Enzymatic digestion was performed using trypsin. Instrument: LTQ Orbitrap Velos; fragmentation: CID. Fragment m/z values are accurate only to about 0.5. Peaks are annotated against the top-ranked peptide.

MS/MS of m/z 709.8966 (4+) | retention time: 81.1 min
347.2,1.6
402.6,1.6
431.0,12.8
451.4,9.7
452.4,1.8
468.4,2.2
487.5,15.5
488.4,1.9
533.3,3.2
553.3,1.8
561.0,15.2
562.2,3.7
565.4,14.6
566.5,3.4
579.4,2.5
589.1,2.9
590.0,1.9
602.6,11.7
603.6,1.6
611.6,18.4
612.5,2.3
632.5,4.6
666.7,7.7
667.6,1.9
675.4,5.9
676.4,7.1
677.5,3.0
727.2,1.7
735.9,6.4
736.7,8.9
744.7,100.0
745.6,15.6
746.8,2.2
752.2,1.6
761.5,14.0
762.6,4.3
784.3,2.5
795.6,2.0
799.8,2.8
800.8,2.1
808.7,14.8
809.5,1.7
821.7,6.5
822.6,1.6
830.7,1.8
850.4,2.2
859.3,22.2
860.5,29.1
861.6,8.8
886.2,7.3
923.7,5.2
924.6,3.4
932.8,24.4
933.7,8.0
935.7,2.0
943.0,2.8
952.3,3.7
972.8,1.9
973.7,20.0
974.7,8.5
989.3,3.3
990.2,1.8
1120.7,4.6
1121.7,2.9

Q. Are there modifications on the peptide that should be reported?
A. Yes. Reportable: an iTRAQ 8-plex tag on the N-terminus and an iTRAQ 8-plex tag on K19.

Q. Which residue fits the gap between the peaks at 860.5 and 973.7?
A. The spacing comes out at 113.2. That corresponds to leucine or isoleucine (L/I), residue mass 113.1.

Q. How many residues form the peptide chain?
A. Residue count: 19.

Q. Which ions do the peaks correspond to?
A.
- 451.4: y1 +K[iTRAQ8plex]
- 565.4: y2 +N
- 935.7: y5 +NQQ
- 468.4: y5++
- 744.7: y10++
- 808.7: y11++ +Q
- 859.3: y12++ +T
- 932.8: y13++ +F
- 989.3: y14++ +L
- 533.3: b2 +[iTRAQ8plex]-DI
- 632.5: b3 +V
- 761.5: b4 +E
- 860.5: b5 +V
- 431.0: b5++
- 973.7: b6 +L
- 487.5: b6++
- 1120.7: b7 +F
- 561.0: b7++
- 611.6: b8++ +T
- 886.2: b13-H2O++
- 452.4: y1 iso1
- 566.5: y2 iso1
- 762.6: b4 iso1
- 861.6: b5 iso1
- 974.7: b6 iso1
- 1121.7: b7 iso1

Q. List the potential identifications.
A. [iTRAQ8plex]-DIVEVLFTQPNVELNQQNK[iTRAQ8plex] (confidence 99%)

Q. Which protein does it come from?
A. Osteoclast-stimulating factor 1 (Ostf1, Q6P686, Rattus norvegicus), residues 120 to 138.

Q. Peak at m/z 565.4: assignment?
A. At m/z 565.4: y2, corresponding to the last 2 residues (NK), charge 1+.

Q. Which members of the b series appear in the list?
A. b2, b3, b4, b5, b6, b7 and b8.

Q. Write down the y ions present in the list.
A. y1, y2, y5, y10, y11, y12, y13 and y14.